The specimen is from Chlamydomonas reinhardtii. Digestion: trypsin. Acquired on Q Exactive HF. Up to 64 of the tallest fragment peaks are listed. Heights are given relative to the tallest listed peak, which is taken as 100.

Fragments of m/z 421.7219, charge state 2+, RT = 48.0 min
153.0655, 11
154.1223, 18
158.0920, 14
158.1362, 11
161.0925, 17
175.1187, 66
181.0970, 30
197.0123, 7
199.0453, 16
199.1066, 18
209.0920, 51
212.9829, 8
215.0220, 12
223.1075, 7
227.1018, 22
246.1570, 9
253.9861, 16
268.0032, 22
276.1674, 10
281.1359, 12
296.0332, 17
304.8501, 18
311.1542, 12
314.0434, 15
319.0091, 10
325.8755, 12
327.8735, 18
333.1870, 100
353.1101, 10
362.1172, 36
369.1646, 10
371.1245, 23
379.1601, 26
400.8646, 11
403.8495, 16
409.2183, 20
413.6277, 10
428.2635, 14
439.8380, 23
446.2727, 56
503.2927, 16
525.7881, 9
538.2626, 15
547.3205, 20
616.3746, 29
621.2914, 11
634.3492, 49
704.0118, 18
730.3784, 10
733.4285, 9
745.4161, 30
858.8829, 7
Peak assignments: y1 at 175.1187, y3 at 333.1870, y4 at 446.2727, y6 at 634.3492, b2 at 209.0920, y1-NH3 at 158.0920, y4-H2O at 428.2635, b4-H2O at 379.1601, a2 at 181.0970
Matches:
- [Gln->pyro-Glu]-QPTSLTGR | 0.90
Modifications: cyclisation to pyroglutamate on the N-terminus; Elemental formula: C35H59N11O13; Calculated monoisotopic mass: 841.4294 Da; Share of listed intensity explained: 38%; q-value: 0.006; Order taken from the database: Q1-P2, T3-S4, T6-G7